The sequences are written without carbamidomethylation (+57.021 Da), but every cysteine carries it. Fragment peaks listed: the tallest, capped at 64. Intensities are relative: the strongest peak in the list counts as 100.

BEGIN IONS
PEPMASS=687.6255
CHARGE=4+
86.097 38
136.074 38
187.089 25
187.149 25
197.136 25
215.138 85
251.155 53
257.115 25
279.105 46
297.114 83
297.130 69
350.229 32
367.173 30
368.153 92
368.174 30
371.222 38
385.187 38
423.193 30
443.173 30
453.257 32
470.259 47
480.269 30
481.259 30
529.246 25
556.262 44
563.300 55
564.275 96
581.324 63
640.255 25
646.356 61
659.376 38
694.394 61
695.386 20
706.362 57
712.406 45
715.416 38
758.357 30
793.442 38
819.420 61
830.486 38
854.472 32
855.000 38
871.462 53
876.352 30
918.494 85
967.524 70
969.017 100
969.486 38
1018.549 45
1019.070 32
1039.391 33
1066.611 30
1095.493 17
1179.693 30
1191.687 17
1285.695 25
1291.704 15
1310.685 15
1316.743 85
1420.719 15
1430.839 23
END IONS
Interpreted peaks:
* 967.524 = y8
* 1066.611 = y9 +V
* 1179.693 = y10 +L
* 1316.743 = y11 +H
* 715.416 = y12^2+ +I
* 854.472 = y14^2+ +YD
* 918.494 = y15^2+ +Q
* 969.017 = y16^2+ +T
* 1018.549 = y17^2+ +V
* 385.187 = b4
* 712.406 = b7 +ITL
* 367.173 = b4-H2O
* 694.394 = b7-H2O
* 695.386 = b7-NH3
* 529.246 = YDIH internal
* 86.097 = immonium L/I
* 136.074 = immonium Y
Candidate sequences:
* QGQAITLVTQYDIHLVHAIEEQIK	0.90
Modified residues: none; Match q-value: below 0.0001; Protein: Probable ATP-dependent RNA helicase DDX49 (DDX49, Q9Y6V7)

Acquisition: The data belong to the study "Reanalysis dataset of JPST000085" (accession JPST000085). The analysed material came from Homo sapiens. Recorded for this sample: strain: 585A1 induced pluripotent stem cell line; material: cells. Protein digestion was performed with trypsin. The instrument used was TripleTOF 5600.